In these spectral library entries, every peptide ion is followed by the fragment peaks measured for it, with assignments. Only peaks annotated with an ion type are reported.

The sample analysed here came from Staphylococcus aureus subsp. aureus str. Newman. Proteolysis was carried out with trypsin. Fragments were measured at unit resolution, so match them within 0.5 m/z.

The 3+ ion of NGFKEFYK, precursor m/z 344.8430
120.04: 7 (Imm-F)
129.09: 7 (y1-H2O)
147.16: 7 (y1)
172.16: 6 (b2)
229.17: 8 (y3(2+))
310.15: 46 (y2)
338.78: 62 (parent-H2O(3+))
357.77: 23 (y5(2+))
431.31: 46 (y6(2+))
457.29: 24 (y3)
459.76: 100 (y7(2+))
559.38: 6 (b5-NH3)
586.37: 14 (y4)
Chance of being right: 0.99

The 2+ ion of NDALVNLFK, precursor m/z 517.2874
202.11: 4 (a2)
212.07: 3 (b2-H2O)
213.02: 4 (b2-NH3)
230.03: 23 (b2)
284.11: 6 (b3-NH3)
294.19: 9 (y2)
301.10: 39 (b3)
396.28: 3 (b4-H2O)
397.17: 5 (b4-NH3)
402.77: 3 (y7(2+))
407.35: 5 (y3)
414.22: 38 (b4)
496.27: 6 (b5-NH3)
508.10: 30 (parent-H2O(2+))
620.40: 100 (y5)
733.52: 67 (y6)
734.43: 2 (y6+i)
740.55: 5 (b7)
804.57: 60 (y7)
887.47: 5 (b8)
Chance of being right: 0.99